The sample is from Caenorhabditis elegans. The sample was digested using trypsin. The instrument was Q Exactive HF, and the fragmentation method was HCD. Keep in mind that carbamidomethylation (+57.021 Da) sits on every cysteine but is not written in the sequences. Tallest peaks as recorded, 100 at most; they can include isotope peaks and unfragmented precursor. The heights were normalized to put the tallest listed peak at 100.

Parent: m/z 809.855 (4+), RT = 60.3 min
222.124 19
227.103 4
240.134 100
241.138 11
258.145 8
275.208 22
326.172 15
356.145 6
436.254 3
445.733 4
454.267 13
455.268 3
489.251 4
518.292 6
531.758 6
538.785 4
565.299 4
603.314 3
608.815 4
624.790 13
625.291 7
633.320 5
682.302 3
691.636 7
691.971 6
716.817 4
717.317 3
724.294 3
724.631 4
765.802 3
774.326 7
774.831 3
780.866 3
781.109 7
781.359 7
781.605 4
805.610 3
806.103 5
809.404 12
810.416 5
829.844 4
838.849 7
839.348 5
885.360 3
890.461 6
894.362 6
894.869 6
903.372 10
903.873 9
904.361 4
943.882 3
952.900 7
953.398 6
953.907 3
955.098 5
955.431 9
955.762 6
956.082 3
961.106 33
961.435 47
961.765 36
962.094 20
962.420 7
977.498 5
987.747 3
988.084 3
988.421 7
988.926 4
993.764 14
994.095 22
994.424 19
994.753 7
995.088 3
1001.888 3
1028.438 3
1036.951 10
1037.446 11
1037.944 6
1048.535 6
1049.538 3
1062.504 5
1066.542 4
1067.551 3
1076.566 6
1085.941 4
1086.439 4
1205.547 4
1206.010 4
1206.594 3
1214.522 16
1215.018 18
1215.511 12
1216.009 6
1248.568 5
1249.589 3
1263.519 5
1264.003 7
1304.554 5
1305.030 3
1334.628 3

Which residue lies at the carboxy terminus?
That is lysine (K).

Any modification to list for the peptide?
Yes; phosphorylation on S16.

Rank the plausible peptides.
EKPVEKPEEPAVEEDS[+79.9663]DGEGDEKDQDKK
Confidence: almost certain

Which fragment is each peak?
227.103 (int. PE), 240.134 (b(2)-H2O), 241.138 (b(2)-H2O iso1), 258.145 (b(2)), 275.208 (y(2)), 326.172 (int. PVE), 356.145 (int. PEE), 436.254 (b(4)-H2O), 445.733 (y(7)^2+), 454.267 (b(4)), 455.268 (b(4) iso1), 518.292 (y(4)), 531.758 (y(9)^2+), 565.299 (b(5)-H2O), 608.815 (b(11)-H2O^2+), 624.790 (y(11)^2+), 625.291 (y(11)^2+ iso1), 633.320 (y(5)), 682.302 (y(12)^2+), 716.817 (y(13)-H3PO4^2+), 717.317 (y(13)-H3PO4^2+ iso1), 724.294 (y(19)^3+), 724.631 (y(19)^3+ iso1), 765.802 (y(13)^2+), 774.326 (y(14)-H3PO4^2+), 774.831 (y(14)-H3PO4^2+ iso1), 805.610 (p-NH3^4+), 838.849 (y(15)-H3PO4^2+), 839.348 (y(15)-H3PO4^2+ iso1), 885.360 (y(23)^3+), 890.461 (y(7)), 903.372 (y(16)-H3PO4^2+), 903.873 (y(16)-H3PO4^2+ iso1), 952.900 (y(17)-H3PO4^2+), 953.398 (y(17)-H3PO4^2+ iso1), 953.907 (y(17)-H3PO4^2+ iso2), 988.421 (y(18)-H3PO4^2+), 988.926 (y(18)-H3PO4^2+ iso1), 993.764 (y(26)^3+), 994.095 (y(26)^3+ iso1), 994.424 (y(26)^3+ iso2), 994.753 (y(26)^3+ iso3), 1001.888 (y(17)^2+), 1036.951 (y(19)-H3PO4^2+), 1037.446 (y(19)-H3PO4^2+ iso1), 1037.944 (y(19)-H3PO4^2+ iso2), 1048.535 (b(9)-H2O), 1049.538 (b(9)-H2O iso1), 1062.504 (y(9)), 1066.542 (b(9)), 1067.551 (b(9) iso1), 1085.941 (y(19)^2+), 1086.439 (y(19)^2+ iso1), 1214.522 (y(22)-H3PO4^2+), 1215.018 (y(22)-H3PO4^2+ iso1), 1215.511 (y(22)-H3PO4^2+ iso2), 1216.009 (y(22)-H3PO4^2+ iso3), 1248.568 (y(11)), 1263.519 (y(22)^2+)

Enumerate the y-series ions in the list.
y2, y4, y5, y7, y9, y11, y12, y13, y17, y19, y22, y23 and y26.

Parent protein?
Eukaryotic translation initiation factor 5B (iffb-1, G5EGT7), residues 156 to 183.

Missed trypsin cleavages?
The sequence shows 2: after K23 and K27.

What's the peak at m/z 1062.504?
m/z 1062.504 is labelled y(9), which refers to the last 9 residues (GDEKDQDKK), charge 1+.